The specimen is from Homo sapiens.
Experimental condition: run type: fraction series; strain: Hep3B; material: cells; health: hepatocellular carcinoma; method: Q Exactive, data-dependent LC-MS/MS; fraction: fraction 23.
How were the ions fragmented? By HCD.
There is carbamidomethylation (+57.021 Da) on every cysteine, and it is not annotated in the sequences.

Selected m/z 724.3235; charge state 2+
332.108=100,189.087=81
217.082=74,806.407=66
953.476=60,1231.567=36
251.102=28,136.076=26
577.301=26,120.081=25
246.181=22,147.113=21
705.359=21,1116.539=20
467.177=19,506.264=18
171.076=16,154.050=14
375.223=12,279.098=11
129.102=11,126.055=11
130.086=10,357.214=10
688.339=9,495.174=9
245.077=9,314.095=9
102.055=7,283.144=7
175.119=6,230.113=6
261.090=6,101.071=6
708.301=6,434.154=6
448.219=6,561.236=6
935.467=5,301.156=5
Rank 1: SEDYFTQAMEVK
ID confidence: 99%
Also possible: none
Mods: none
Elemental formula: C63H94N14O23S
Theoretical neutral mass: 1446.6337 Da
Precursor error: -0.9 ppm
Explained intensity: 91%
Protein: Leucine-rich PPR motif-containing protein, mitochondrial (LRPPRC, P42704)
Position in protein: 1079-1090
Species: Homo sapiens
Stretches of unproven order: S1-E2
Peak assignments: y1 (147.11), y2 (246.18), y3 (375.22), y4 (506.26), y5 (577.30), y6 (705.36), y7 (806.41), y8 (953.48), y9 (1116.54), y10 (1231.57), b2 (217.08), b3 (332.11), b4 (495.17), y1-H2O (129.10), y1-NH3 (130.09), y3-H2O (357.21), y6-NH3 (688.34), y8-H2O (935.47), b3-H2O (314.10), a2 (189.09), a4 (467.18), internal TQ (230.11), internal ED (245.08), internal DY-CO (251.10), internal ME (261.09), internal DY (279.10), internal FTQA (448.22), imm(Q) (101.07), imm(E) (102.06), imm(F) (120.08), imm(Y) (136.08)